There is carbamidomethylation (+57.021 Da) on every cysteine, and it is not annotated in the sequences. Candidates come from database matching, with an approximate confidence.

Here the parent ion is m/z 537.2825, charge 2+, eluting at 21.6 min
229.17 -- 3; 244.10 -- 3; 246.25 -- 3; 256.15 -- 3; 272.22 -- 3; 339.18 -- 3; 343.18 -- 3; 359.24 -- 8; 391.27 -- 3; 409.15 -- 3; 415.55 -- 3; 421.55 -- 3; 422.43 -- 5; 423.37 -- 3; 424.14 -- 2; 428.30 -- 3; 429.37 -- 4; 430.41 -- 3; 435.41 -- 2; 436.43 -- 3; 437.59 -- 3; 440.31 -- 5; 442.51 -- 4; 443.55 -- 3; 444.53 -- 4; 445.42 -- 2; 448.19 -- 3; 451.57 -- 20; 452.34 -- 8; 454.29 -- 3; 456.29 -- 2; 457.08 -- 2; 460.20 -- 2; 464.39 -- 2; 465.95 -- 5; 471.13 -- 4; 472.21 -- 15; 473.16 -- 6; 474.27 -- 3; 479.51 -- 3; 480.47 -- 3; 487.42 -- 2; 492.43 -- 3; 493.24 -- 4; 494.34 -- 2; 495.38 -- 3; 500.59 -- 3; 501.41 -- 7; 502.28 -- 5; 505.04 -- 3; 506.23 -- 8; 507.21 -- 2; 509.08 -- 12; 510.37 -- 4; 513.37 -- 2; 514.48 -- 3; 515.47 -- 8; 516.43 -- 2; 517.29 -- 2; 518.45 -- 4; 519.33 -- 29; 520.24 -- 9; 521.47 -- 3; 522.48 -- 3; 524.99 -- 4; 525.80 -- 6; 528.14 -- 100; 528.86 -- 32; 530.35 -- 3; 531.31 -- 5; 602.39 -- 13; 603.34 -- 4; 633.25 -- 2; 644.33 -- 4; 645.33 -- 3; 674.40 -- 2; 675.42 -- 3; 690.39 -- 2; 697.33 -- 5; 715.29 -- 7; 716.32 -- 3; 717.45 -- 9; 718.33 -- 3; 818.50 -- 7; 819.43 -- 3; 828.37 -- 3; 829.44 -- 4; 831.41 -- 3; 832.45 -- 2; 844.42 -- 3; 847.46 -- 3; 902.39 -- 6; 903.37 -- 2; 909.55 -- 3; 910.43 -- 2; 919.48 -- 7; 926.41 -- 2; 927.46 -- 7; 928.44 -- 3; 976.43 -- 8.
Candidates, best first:
  PGTTDQDLVK (99%)
Formula: C45H76N12O18
Monoisotopic mass: 1072.5401 Da
Precursor mass error: +9.7 ppm
Peptide ends: one end was not made by the enzyme
Order not shown by the fragments: Q6-D7
Interpreted peaks: {"229.17": "y2-NH3", "246.25": "y2", "256.15": "b3", "339.18": "b4-H2O", "359.24": "y3", "456.29": "y4-H2O", "472.21": "b5", "473.16": "b5 M+1", "528.14": "parent-H2O²⁺", "602.39": "y5", "603.34": "y5 M+1", "697.33": "b7-H2O", "715.29": "b7", "716.32": "b7 M+1", "717.45": "y6", "718.33": "y6 M+1", "818.50": "y7", "819.43": "y7 M+1", "828.37": "b8", "919.48": "y8", "927.46": "b9", "928.44": "b9 M+1", "976.43": "y9"}

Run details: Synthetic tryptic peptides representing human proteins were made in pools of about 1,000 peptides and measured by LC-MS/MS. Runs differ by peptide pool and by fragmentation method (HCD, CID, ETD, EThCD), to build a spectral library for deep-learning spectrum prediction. Setup: Orbitrap Fusion ETD, CID. Fragment masses are of low resolution, good to about 0.5 m/z. The sample consists of synthetic peptides.